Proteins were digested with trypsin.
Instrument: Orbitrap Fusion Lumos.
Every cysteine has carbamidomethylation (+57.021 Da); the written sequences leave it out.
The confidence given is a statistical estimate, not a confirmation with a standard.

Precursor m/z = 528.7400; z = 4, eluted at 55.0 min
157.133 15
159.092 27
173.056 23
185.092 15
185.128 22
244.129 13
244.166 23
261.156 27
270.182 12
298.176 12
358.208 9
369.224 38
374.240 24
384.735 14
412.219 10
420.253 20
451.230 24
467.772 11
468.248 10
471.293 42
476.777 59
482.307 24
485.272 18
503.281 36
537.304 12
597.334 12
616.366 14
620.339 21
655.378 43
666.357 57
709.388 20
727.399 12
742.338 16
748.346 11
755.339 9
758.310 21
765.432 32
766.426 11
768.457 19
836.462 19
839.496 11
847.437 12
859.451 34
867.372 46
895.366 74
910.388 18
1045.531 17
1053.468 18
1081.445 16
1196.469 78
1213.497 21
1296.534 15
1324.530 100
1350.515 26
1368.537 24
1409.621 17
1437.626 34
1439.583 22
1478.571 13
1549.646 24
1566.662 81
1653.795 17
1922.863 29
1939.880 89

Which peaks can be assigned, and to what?
261.156 is y2 +NK; 374.240 is y3 +L; 503.281 is y4 +E; 616.366 is y5 +I; 859.451 is y7 +DQ; 1045.531 is y8 +W; 1653.795 is y13; 1939.880 is y16 +GND; 173.056 is b2 +GD; 244.129 is y2-NH3; 485.272 is y4-H2O; 727.399 is y6-NH3; 1922.863 is y16-NH3; 1350.515 is b12-H2O; 1478.571 is b13-H2O; 159.092 is immonium W

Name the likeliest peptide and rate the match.
* GDGNDGREEHWDQIELNK (99%)